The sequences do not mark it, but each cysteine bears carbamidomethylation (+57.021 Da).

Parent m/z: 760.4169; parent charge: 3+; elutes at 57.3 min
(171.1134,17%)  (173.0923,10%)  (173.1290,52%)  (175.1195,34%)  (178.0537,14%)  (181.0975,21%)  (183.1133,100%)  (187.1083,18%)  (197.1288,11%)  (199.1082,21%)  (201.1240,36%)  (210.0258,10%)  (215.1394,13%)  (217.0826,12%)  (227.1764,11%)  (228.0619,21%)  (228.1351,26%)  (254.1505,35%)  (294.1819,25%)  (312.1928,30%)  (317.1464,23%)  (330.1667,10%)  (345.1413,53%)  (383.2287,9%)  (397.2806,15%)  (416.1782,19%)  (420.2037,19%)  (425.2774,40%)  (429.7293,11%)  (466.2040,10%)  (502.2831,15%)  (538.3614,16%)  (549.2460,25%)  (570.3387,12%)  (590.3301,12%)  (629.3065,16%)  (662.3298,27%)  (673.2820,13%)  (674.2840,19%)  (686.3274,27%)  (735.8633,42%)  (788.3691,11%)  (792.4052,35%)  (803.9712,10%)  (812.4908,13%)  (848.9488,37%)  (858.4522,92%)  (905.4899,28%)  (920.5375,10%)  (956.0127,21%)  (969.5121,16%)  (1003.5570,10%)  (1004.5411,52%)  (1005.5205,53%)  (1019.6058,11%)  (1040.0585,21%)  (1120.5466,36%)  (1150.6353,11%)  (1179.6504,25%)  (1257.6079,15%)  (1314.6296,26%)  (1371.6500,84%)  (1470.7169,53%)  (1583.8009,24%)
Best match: VTAPTLLIVGGHDFPVIEMNR
Confidence: near certain
Could also be: n/a
Modifications: none | Chemical formula: C103H167N27O29S | Theoretical neutral mass: 2278.2144 Da | Precursor mass error: +6.4 ppm | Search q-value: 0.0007 | Protein: Dienelactone hydrolase domain-containing protein (NITINOP_0551, A0A0S4KMD8) | Residues: 149-169 | Protein's organism: Candidatus Nitrospira | Observed mass: 2278.229 Da | Order not shown by the fragments: V1-T2, P15-V16, M19-N20
Peak annotations: 175.12 (y1), 420.20 (y3), 549.25 (y4), 662.33 (y5), 858.45 (y7), 429.73 (y7^2+), 1005.52 (y8), 1120.55 (y9), 1257.61 (y10), 629.31 (y10^2+), 1314.63 (y11), 1371.65 (y12), 686.33 (y12^2+), 1470.72 (y13), 735.86 (y13^2+), 1583.80 (y14), 792.41 (y14^2+), 848.95 (y15^2+), 905.49 (y16^2+), 956.01 (y17^2+), 1004.54 (y18^2+), 1040.06 (y19^2+), 201.12 (b2), 183.11 (b2-H2O), 254.15 (b3-H2O), 173.13 (a2), 171.11 (int PT-CO), 173.09 (int TA), 181.10 (int PT-H2O), 197.13 (int PV), 199.11 (int PT), 215.14 (int TL), 227.18 (int LL), 294.18 (int PTL-H2O), 312.19 (int PTL), 383.23 (int APTL), 425.28 (int PTLL), 538.36 (int PTLLI)

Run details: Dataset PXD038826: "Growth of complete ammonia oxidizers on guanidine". The sample was prepared from Candidatus Nitrospira inopinata. Proteins were subjected to digestion with trypsin. How were the spectra acquired? On Q Exactive HF, using HCD.